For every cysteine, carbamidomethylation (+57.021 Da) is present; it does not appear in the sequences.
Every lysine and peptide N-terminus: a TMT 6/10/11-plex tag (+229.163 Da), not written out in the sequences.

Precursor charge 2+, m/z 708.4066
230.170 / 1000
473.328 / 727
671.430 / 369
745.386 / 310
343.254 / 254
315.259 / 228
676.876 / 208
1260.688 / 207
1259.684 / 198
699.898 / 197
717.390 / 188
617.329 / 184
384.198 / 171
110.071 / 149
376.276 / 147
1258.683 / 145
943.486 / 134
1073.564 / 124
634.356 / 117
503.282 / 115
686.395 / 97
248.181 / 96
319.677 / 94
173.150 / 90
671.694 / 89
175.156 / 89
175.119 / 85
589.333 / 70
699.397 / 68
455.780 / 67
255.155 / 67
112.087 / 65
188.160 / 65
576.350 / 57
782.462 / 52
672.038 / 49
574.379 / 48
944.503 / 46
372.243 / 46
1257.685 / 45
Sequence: ICNQPTPK (near certain, 99%)
Elemental formula: C56[13C]8H108N14[15N]2O17S
Intensity explained: 64%
Cleavages seen: 7 of 7
Marked peaks:
230.170 / 1000 <intact tag>
473.328 / 727 <y2>
671.430 / 369 <y4>
745.386 / 310 <b4>
343.254 / 254 <b1>
315.259 / 228 <a1>
676.876 / 208 <n/a>
1260.688 / 207 <n/a>
1259.684 / 198 <n/a>
699.898 / 197 <precursor-NH3++>
717.390 / 188 <a4>
617.329 / 184 <b3>
384.198 / 171 <n/a>
110.071 / 149 <n/a>
376.276 / 147 <y1>
1258.683 / 145 <n/a>
943.486 / 134 <b6>
1073.564 / 124 <y7>
634.356 / 117 <n/a>
503.282 / 115 <b2>
686.395 / 97 <n/a>
248.181 / 96 <n/a>
319.677 / 94 <n/a>
173.150 / 90 <n/a>
671.694 / 89 <n/a>
175.156 / 89 <n/a>
175.119 / 85 <n/a>
589.333 / 70 <a3>
699.397 / 68 <precursor-H2O++>
455.780 / 67 <n/a>
255.155 / 67 <n/a>
112.087 / 65 <n/a>
188.160 / 65 <n/a>
576.350 / 57 <n/a>
782.462 / 52 <y5-NH3>
672.038 / 49 <n/a>
574.379 / 48 <y3>
944.503 / 46 <n/a>
372.243 / 46 <n/a>
1257.685 / 45 <n/a>

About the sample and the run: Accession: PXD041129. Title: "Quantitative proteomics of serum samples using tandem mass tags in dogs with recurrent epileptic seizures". Material from Canis lupus was analysed. Recorded for this sample: material: serum. Protease used: trypsin. Instrument for these spectra: Q Exactive.